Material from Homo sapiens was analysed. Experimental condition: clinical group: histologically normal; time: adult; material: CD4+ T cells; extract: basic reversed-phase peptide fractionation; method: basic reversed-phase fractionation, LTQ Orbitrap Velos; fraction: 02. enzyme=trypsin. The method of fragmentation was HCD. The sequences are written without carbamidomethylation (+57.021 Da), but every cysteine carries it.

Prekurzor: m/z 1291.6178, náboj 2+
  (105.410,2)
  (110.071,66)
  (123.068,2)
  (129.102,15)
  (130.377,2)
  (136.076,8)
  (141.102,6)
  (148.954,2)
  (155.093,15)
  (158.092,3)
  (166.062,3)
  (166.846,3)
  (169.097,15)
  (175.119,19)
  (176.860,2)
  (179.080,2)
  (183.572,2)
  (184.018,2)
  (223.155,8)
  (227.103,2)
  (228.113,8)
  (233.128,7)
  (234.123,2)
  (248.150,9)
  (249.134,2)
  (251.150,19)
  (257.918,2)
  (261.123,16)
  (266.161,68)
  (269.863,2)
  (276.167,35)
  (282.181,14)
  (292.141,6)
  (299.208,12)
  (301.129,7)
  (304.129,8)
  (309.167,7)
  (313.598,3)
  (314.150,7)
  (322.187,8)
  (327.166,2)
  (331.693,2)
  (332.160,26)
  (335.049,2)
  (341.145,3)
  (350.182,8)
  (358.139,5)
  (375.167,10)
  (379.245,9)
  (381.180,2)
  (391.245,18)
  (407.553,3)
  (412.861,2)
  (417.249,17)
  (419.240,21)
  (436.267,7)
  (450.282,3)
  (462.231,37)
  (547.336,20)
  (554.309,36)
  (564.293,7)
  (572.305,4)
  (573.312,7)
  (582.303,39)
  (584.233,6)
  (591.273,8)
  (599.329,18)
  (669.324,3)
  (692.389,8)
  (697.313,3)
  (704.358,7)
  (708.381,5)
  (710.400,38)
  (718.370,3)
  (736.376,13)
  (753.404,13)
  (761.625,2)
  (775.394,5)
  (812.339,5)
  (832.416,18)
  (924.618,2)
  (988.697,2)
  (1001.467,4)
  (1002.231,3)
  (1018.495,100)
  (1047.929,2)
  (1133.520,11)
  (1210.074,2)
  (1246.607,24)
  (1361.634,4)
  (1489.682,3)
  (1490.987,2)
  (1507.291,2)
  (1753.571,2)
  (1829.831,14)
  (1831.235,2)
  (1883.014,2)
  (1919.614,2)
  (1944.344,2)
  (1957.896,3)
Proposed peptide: YPALHK(carb)PENQDIDWGALEGETR, 0.75; else (carb)-YPALHKPENQDIDWGALEGETR, 0.20
Protein: Plastin-2 (LCP1, P13796)
Fragment matches, taking the likeliest candidate:
- H immonium, 110.071
- Y immonium, 136.076
- internal-PA-CO, 141.102
- y(1)-NH3, 158.092
- internal-PA, 169.097
- y(1), 175.119
- internal-LH-CO, 223.155
- internal-PE, 227.103
- a(2), 233.128
- internal-LH, 251.150
- b(2), 261.123
- y(2), 276.167
- internal-PAL, 282.181
- internal-HK(carb), 309.167
- b(3)-H2O, 314.150
- internal-ALH, 322.187
- b(3), 332.160
- internal-PEN, 341.145
- internal-PALH, 419.240
- y(4), 462.231
- a(5), 554.309
- b(5)-H2O, 564.293
- b(5), 582.303
- internal-PENQD, 584.233
- y(5), 591.273
- internal-PENQDI, 697.313
- y(6), 704.358
- b(6)-NH3, 736.376
- b(6), 753.404
- y(7), 775.394
- y(8), 832.416
- y(9)-NH3, 1001.467
- y(9), 1018.495
- y(10), 1133.520
- y(21)(2+), 1210.074
- y(11), 1246.607
- y(12), 1361.634
- y(13), 1489.682
- y(16), 1829.831